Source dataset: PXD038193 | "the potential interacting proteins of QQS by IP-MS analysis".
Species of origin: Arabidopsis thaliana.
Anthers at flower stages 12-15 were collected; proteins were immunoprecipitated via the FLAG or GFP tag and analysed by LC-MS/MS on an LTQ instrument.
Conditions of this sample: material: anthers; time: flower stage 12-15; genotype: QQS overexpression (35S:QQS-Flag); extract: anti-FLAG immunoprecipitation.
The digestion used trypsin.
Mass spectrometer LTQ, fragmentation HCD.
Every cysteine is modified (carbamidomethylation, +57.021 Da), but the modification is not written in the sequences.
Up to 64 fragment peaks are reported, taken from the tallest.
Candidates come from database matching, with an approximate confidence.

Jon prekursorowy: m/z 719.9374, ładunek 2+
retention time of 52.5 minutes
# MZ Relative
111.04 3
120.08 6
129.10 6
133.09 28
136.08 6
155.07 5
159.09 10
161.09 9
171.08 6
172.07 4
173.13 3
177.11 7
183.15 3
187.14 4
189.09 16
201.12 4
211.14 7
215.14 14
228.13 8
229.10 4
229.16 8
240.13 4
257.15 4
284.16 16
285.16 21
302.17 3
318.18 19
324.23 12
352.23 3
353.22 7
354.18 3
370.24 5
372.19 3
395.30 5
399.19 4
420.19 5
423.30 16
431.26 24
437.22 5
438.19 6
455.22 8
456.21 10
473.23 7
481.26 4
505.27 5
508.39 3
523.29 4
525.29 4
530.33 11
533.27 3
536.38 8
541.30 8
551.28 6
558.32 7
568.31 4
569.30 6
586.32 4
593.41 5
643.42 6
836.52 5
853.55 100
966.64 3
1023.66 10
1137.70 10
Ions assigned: 318.18 (y3 +GNK), 431.26 (y4 +L), 530.33 (y5 +V), 643.42 (y6 +L), 853.55 (y8 +PL), 966.64 (y9 +I), 1023.66 (y10 +G), 1137.70 (y11 +N), 189.09 (b2 +TS), 302.17 (b3 +L), 586.32 (b6 +NGI), 129.10 (y1-H2O), 370.24 (y7-NH3 2+), 836.52 (y8-NH3), 171.08 (b2-H2O), 284.16 (b3-H2O), 399.19 (b4-NH3), 455.22 (b5-H2O), 456.21 (b5-NH3), 568.31 (b6-H2O), 161.09 (a2), 558.32 (a6), 172.07 (internal NG), 173.13 (internal SL-CO), 183.15 (internal IP-CO), 201.12 (internal SL), 211.14 (internal IP), 228.13 (internal LN), 285.16 (internal LNG), 324.23 (internal IPL), 372.19 (internal SLNG), 423.30 (internal PLLV), 536.38 (internal PLLVL), 593.41 (internal PLLVLG)
Peptide candidates:
#1 TSLNGIPLLVLGNK | 99%
Modified residues: none
Elemental formula: C65H115N17O19
Precursor mass error: +3.3 ppm
Matched intensity: 67%
Bond coverage: 9 of 13
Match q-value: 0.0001
Neutral mass: 1437.860 Da
Residues the ladder does not order: T1-S2, P7-L8, G12-K14